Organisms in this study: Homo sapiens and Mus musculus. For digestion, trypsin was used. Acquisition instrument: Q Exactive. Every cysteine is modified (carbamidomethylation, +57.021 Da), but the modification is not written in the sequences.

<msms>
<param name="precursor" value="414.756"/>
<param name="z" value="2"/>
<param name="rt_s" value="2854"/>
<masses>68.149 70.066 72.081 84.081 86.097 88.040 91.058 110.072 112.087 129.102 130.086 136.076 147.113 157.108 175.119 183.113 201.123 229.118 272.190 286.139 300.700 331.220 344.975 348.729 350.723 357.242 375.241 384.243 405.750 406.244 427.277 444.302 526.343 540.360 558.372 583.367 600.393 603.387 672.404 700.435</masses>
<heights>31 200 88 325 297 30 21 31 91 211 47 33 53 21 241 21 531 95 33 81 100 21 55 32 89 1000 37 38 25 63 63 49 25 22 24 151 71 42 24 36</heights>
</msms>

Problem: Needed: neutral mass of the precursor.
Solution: (m/z − 1.00728) × 2 = 827.497 Da.

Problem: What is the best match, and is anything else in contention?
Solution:
1. DLGVIRR | 99%

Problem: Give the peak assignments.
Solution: 175.119 = y1 | 331.220 = y2 | 444.302 = y3 | 272.190 = y4²⁺ | 600.393 = y5 | 300.700 = y5²⁺ | 357.242 = y6²⁺ | 229.118 = b2 | 286.139 = b3 | 157.108 = y1-H2O | 427.277 = y3-NH3 | 526.343 = y4-NH3 | 583.367 = y5-NH3 | 348.729 = y6-NH3²⁺ | 88.040 = a1 | 201.123 = a2 | 405.750 = p-H2O²⁺ | 406.244 = p-NH3²⁺ | 72.081 = imm(V) | 86.097 = imm(L/I) | 112.087 = imm(R-NH3)

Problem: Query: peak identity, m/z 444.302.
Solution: Peak at m/z 444.302, assigned y3: the last 3 residues (IRR), charge 1+.

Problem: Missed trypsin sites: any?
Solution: It contains 1, located after R6.

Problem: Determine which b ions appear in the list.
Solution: b2 and b3.

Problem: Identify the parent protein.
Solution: LYR motif-containing protein 4 (LYRM4, Q9HD34, Homo sapiens), residues 62 to 68.